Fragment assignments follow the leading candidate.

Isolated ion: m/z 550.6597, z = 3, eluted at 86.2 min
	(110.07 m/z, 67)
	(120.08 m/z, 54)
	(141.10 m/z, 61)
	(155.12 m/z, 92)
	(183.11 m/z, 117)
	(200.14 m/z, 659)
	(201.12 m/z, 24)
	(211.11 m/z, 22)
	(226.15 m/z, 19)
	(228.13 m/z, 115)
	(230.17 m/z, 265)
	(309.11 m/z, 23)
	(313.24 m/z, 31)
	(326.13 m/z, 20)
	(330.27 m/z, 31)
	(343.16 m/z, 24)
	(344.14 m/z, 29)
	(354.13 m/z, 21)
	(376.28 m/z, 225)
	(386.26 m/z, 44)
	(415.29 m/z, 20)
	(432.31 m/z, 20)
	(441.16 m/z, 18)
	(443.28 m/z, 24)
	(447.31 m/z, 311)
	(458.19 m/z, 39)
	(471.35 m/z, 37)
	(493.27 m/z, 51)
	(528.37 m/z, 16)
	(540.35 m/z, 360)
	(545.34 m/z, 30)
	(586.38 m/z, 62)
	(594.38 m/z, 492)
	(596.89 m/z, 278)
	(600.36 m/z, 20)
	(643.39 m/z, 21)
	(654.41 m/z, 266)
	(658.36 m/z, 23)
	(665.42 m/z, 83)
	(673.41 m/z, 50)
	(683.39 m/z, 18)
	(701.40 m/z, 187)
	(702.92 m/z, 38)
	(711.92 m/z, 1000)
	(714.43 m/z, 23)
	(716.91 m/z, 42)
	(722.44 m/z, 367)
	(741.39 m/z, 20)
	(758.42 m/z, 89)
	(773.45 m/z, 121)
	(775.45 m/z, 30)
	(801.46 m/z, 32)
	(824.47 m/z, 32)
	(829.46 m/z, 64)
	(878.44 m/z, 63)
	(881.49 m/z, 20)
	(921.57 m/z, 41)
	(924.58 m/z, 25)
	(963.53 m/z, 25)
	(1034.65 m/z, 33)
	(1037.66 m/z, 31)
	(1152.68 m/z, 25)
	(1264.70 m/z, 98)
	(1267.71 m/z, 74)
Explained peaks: 376.28 [y1 +K[TMT6plex]], 447.31 [y2 +A], 594.38 [y3 +F], 665.42 [y4 +A], 722.44 [y5 +G], 540.35 [y6^2 +K[TMT6plex]], 596.89 [y7^2 +L], 654.41 [y8^2 +D], 711.92 [y9^2 +D], 228.13 [b2 +NI], 343.16 [b3 +D], 458.19 [b4 +D], 702.92 [y9-H2O^2], 211.11 [b2-NH3], 326.13 [b3-NH3], 441.16 [b4-NH3], 200.14 [a2], 344.14 [int. IDD], 415.29 [int. K[TMT6plex]G], 471.35 [int. LK[TMT6plex]], 528.37 [int. LK[TMT6plex]G], 586.38 [int. DLK[TMT6plex]], 643.39 [int. DLK[TMT6plex]G], 701.40 [int. DDLK[TMT6plex]], 120.08 [imm. F], 230.17 [intact tag]
Sequences that fit:
1) NIDDLK[TMT6plex]GAFAK[TMT6plex] (confidence 99%)
Mods: a TMT 6/10/11-plex tag on K6 and a TMT 6/10/11-plex tag on K11
Error: +1.1 ppm
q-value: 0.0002

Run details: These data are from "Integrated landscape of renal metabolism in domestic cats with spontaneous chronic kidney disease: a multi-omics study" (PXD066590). This one is from Felis catus. Tissue bead-beaten in RIPA, spiked with beta-lactoglobulin, reduced, alkylated, acetone precipitated, trypsin/Lys-C digested, TMT 6-plex labelled, pooled, RP and SCX cleaned; nanoLC-MS/MS on Orbitrap Fusion Lumos, three injections per TMT set. Experimental condition: material: kidney medulla. Enzyme: trypsin. Data acquired on Orbitrap Fusion Lumos.